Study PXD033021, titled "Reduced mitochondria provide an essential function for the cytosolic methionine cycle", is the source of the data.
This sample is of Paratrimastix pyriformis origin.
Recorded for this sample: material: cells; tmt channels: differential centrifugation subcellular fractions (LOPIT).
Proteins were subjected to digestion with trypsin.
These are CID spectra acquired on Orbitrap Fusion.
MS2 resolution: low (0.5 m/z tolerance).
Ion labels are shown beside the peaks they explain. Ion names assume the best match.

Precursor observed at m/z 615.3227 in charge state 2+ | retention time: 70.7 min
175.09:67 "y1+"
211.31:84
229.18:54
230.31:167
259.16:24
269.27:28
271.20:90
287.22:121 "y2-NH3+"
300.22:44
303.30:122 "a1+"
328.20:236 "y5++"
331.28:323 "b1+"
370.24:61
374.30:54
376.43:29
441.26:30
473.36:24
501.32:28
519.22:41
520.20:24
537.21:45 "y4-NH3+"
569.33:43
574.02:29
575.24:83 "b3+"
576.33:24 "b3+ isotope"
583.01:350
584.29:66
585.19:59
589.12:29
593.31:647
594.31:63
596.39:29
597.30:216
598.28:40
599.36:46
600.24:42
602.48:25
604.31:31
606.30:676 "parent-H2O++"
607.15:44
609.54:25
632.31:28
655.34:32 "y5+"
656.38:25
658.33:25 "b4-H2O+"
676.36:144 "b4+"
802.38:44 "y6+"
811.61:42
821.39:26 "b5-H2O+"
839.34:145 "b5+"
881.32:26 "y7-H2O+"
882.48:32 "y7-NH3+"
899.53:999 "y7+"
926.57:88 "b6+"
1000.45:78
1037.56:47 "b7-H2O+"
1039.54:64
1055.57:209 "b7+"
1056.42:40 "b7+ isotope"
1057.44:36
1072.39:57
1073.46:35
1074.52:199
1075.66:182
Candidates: {"(tmt)-TPFTYSER": "99%"}
Modifications: a TMT 6/10/11-plex tag on the N-terminus | Molecular formula: C53[13C]4H85N12[15N]O17 | Calculated monoisotopic mass: 1228.6291 Da | Precursor mass error: +1.4 ppm | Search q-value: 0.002 | Protein's organism: Paratrimastix pyriformis | Neutral mass: 1228.631 Da